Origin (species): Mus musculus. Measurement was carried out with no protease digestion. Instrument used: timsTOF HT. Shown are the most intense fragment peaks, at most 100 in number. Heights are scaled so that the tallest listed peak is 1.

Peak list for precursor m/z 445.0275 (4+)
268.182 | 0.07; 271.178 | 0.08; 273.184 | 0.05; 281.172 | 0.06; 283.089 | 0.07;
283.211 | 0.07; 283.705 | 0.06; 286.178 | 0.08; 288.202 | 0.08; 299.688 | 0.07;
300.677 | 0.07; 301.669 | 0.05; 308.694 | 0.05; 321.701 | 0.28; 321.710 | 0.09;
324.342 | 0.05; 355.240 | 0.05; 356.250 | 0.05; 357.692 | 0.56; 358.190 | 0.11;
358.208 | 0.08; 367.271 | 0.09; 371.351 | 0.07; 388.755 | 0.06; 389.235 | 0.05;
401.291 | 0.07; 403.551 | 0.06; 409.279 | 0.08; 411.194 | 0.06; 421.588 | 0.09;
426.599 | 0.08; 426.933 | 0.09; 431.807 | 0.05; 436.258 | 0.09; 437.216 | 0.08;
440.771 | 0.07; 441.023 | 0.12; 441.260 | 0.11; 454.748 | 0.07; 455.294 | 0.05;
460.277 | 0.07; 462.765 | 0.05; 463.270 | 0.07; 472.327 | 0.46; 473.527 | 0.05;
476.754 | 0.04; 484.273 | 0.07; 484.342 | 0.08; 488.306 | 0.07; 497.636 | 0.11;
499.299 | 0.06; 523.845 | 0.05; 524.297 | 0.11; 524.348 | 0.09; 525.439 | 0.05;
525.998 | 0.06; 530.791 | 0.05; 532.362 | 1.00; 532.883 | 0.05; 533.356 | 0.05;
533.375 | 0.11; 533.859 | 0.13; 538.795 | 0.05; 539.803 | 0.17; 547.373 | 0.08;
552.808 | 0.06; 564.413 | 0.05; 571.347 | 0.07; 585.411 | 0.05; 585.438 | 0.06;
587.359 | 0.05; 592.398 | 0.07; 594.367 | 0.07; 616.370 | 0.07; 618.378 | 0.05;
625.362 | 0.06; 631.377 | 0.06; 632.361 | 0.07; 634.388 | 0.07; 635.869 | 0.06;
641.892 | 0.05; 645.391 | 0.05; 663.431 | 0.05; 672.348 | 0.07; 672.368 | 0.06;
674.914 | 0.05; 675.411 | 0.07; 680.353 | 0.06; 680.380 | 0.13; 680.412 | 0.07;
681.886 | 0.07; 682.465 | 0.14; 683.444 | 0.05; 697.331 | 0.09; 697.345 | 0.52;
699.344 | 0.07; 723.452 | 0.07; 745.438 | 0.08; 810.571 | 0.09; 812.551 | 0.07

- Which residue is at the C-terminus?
  It is arginine (R).

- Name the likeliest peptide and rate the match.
  1) [+42.0106]-MLRRDPRKPLAILR [0.99]

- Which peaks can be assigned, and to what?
  271.178 = y2-NH3; 288.202 = y2; 355.240 = y9³⁺; 357.692 = b5²⁺; 401.291 = y3; 440.771 = parent-NH3⁴⁺; 441.023 = parent-NH3⁴⁺ isotope; 455.294 = y4-NH3; 472.327 = y4; 484.273 = b7²⁺; 523.845 = y9-NH3²⁺; 532.362 = y9²⁺; 539.803 = b8-NH3²⁺; 585.411 = y5; 592.398 = internal PRKPL; 663.431 = internal PRKPLA; 680.380 = b11-NH3²⁺; 682.465 = y6; 697.345 = b5-NH3; 745.438 = b12²⁺; 810.571 = y7

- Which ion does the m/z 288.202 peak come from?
  Peak m/z 288.202 -> y2: the last 2 residues (LR), charge 1+.

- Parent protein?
  Carbonic anhydrase 5A, mitochondrial (Ca5a, P23589), residues 1 to 14.

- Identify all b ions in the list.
  b5, b7 and b12.